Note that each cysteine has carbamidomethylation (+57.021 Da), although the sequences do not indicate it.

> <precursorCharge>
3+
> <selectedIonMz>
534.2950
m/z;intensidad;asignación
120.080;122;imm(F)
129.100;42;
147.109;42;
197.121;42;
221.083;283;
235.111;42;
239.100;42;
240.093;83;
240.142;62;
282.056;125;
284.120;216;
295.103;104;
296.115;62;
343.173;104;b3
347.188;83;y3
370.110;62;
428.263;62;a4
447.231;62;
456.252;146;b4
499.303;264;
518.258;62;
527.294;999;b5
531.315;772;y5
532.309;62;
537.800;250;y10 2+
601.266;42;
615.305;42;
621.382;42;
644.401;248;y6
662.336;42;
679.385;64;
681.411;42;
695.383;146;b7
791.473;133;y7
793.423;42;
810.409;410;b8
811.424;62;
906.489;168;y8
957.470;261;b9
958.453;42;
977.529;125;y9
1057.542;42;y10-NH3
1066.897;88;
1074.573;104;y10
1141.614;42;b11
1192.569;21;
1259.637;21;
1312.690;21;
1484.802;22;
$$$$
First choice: RGEIAPADFLALAEK
Chance of being right: 99%
Modified residues: none
Molecular formula: C72H117N19O22
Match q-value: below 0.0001
Observed mass: 1599.863 Da
Residues whose order the peaks leave open: R1-E3, A13-K15

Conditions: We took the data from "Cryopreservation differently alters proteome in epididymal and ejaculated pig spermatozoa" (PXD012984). The sample comes from Sus scrofa domesticus. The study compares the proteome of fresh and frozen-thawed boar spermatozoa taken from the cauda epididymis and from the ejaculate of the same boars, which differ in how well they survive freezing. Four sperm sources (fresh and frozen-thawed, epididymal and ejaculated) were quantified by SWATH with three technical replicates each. Experimental condition: material: spermatozoa. Protein cleavage by trypsin. The mass spectrometer was TripleTOF 5600.